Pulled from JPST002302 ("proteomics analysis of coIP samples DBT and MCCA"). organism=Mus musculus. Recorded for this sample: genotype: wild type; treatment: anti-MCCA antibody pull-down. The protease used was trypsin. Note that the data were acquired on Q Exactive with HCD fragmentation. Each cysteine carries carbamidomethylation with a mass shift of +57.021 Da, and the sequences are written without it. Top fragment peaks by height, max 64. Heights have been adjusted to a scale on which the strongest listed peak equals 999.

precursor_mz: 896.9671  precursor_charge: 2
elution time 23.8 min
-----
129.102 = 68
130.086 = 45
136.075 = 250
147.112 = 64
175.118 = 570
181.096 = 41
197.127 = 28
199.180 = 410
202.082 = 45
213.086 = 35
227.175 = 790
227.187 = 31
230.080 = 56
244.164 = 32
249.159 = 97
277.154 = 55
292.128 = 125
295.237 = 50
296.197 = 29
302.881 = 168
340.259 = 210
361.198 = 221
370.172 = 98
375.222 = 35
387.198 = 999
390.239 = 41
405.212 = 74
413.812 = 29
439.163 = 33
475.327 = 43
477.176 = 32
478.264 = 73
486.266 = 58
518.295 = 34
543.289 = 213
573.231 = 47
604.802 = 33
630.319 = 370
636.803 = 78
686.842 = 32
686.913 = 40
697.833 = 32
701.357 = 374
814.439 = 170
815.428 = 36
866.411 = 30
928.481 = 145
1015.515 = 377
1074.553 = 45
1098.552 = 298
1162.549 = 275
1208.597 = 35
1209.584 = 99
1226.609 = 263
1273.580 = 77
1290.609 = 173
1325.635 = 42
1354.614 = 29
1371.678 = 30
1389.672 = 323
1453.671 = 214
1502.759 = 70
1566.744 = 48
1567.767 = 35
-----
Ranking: {"LLIYQM[Oxidation]SNLASGVPDR": "50%", "LLLYQM[Oxidation]SNLASGVPDR": "50%"}
The I/L forms fit the peaks equally well.
Neutral mass: 1791.920 Da
Marked peaks (best match): 136.075 Y immonium, 175.118 y1, 197.127 int(VP), 199.180 a2, 202.082 int(SN), 213.086 int(PD), 227.175 b2, 249.159 int(IY-28), 277.154 int(IY), 292.128 int(YQ), 340.259 b3, 370.172 y3-17, 387.198 y3, 390.239 int(LIY), 405.212 int(IYQ), 439.163 int(YQM[Oxidation]), 477.176 int(QM[Oxidation]SN), 486.266 y4, 518.295 int(LIYQ), 543.289 y5, 630.319 y6, 636.803 y12-18^2, 701.357 y7, 814.439 y8, 928.481 y9, 1015.515 y10, 1074.553 b9-18, 1098.552 y11-64, 1162.549 y11, 1226.609 y12-64, 1273.580 y12-17, 1290.609 y12, 1389.672 y13-64, 1453.671 y13, 1502.759 y14-64, 1566.744 y14